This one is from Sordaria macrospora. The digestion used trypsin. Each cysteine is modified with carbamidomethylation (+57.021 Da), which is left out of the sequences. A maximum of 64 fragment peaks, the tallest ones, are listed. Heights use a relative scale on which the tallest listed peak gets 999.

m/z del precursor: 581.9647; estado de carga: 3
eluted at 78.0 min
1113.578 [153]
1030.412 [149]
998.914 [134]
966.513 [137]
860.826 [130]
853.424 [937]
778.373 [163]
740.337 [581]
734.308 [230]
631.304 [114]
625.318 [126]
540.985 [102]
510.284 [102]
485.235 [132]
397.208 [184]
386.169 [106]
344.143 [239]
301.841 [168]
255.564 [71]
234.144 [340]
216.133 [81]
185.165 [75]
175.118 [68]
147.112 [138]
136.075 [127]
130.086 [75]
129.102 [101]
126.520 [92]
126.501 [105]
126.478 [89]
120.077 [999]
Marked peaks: y1 +K 147.11, y2 +S 234.14, y3 +Y 397.21, y4 +L 510.28, y5 +D 625.32, y6 +D 740.34, y7 +L 853.42, y8 +I 966.51, y9 +F 1113.58, b6 631.30, b7 +F 778.37, y1-H2O 129.10, y1-NH3 130.09, y2-H2O 216.13, b4-H2O 386.17, b5-H2O 485.24, internal LDD 344.14, immonium Y 136.08
Best candidate: STQSVQFILDDLYSK
ID confidence: 99%
PTMs: none
Formula: C78H122N18O27
Calculated mass: 1742.8727 Da
Precursor mass error: -0.2 ppm
Matched intensity: 61%
Protein match: Uncharacterized protein (SMACR_03214, A0A8S8ZYW8)
Residues: 649-663
Organism: Sordaria macrospora
Measured neutral mass: 1742.872 Da
Residues whose order the peaks leave open: S1-Q6